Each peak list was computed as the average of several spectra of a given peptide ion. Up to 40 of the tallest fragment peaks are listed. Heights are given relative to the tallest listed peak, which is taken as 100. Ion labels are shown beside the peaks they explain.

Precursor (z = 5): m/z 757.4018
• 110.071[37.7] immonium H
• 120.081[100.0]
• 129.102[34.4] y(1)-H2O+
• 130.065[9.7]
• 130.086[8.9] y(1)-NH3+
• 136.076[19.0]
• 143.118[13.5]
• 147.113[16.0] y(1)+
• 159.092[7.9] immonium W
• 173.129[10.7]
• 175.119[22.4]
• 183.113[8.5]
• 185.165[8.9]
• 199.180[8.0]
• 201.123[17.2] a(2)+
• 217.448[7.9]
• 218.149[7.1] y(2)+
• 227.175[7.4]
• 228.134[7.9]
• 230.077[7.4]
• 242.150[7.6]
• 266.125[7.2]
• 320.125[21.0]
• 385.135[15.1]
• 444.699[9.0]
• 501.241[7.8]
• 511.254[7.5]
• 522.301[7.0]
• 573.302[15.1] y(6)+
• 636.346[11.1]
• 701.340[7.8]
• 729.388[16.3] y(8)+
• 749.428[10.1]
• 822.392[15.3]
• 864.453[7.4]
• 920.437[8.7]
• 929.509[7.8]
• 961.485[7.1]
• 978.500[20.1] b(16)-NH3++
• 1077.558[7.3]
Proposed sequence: DLAWKKHQM[Oxidation]PAWHLITADGQGITLVNIGVGPSNAK (0.55)

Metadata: Sample: Escherichia coli. The technique used to fragment the peptides was HCD.